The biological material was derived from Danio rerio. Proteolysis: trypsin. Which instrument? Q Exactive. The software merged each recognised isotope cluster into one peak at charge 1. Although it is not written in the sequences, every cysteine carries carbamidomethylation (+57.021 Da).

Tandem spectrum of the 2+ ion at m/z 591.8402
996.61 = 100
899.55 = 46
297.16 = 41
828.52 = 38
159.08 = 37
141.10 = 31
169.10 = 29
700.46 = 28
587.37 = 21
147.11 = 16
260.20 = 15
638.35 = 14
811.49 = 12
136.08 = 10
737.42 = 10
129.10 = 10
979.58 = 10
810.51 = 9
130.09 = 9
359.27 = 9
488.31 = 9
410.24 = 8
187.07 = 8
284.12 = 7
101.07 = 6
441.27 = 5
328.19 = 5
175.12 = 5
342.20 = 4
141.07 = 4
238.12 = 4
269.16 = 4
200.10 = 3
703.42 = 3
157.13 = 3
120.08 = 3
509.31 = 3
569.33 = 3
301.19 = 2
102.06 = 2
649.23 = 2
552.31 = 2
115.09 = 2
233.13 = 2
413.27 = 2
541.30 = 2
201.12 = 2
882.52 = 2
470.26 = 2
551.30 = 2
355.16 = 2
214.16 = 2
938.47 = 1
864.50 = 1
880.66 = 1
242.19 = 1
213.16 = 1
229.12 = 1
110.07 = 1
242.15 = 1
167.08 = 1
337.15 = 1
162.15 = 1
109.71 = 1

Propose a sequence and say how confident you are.
DAPAQIVEVLK
Reliability: secure

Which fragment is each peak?
101.07: Q immonium, 102.06: E immonium, 129.10: y1-H2O, 130.09: y1-NH3, 141.10: internal AP-CO, 147.11: y1, 159.08: a2, 169.10: internal AP, 187.07: b2, 200.10: internal AQ, 201.12: internal VE-CO, 213.16: internal IV, 214.16: internal QI-CO, 229.12: internal VE, 242.15: internal QI, 242.19: y2-H2O, 260.20: y2, 284.12: b3, 297.16: internal PAQ, 328.19: internal VEV, 337.15: b4-H2O, 342.20: internal IVE, 355.16: b4, 359.27: y3, 410.24: internal PAQI, 441.27: internal IVEV, 488.31: y4, 509.31: internal PAQIV, 587.37: y5, 638.35: internal PAQIVE, 700.46: y6, 810.51: y7-H2O, 811.49: y7-NH3, 828.52: y7, 899.55: y8, 979.58: y9-NH3, 996.61: y9

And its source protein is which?
Vitellogenin 6 precursor (vtg6, A0A8M1NG90), residues 316 to 326; number of other genes with the same peptide: 3.

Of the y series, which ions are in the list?
y1, y2, y3, y4, y5, y6, y7, y8 and y9.

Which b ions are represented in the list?
b2, b3 and b4.

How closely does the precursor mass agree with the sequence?
Taking 591.8401 as the calculated m/z, the error equals +0.2 ppm.